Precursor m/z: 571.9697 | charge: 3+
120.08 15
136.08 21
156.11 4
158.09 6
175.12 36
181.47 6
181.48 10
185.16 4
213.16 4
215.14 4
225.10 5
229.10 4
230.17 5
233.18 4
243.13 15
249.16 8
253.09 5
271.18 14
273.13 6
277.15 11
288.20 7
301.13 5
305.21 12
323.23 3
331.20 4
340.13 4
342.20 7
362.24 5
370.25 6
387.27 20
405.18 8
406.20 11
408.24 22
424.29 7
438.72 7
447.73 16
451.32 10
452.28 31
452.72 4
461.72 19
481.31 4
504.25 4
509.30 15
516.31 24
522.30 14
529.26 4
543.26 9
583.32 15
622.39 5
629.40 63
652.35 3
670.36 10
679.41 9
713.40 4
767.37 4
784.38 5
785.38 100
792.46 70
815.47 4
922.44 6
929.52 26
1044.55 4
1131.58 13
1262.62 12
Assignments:
- 120.08: F immonium
- 136.08: Y immonium
- 158.09: y1-NH3
- 175.12: y1
- 185.16: int. VL-CO
- 213.16: int. VL
- 215.14: int. LE-CO
- 225.10: int. DH-CO
- 243.13: int. LE
- 249.16: int. YL-CO
- 253.09: int. DH
- 271.18: y2-NH3
- 273.13: int. HY-CO
- 277.15: int. YL
- 288.20: y2
- 301.13: int. HY
- 305.21: intact tag
- 340.13: int. SDH
- 342.20: int. LEV
- 370.25: y3-NH3
- 387.27: y3
- 406.20: int. YLE
- 424.29: a1
- 452.28: b1
- 452.72: b5-H2O^2
- 461.72: b5^2
- 516.31: y4
- 543.26: b6^2
- 583.32: b2
- 629.40: y5
- 652.35: b3-H2O
- 670.36: b3
- 767.37: b4-H2O
- 785.38: b4
- 792.46: y6
- 922.44: b5
- 929.52: y7
- 1044.55: y8
- 1131.58: y9
- 1262.62: y10
Rank 1: (tmtpro)-FMSDHYLEVLR
ID confidence: high, 99%
Lower-ranked matches: nothing close
Molecular formula: C72[13C]7H121N17[15N]2O21S | Mass error: -0.5 ppm | Cleavages seen: 10 of 10 | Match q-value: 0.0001 | Neutral mass: 1712.887 Da | Stretches of unproven order: none

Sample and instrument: The study's record names Homo sapiens and Mus musculus. The sample: run type: fraction series; material: hippocampus; tmt channels: wild type and Crbn knockout mice (4 each); fraction: 7. The proteins had been digested by trypsin. Instrument: Orbitrap Eclipse (fragmentation by HCD).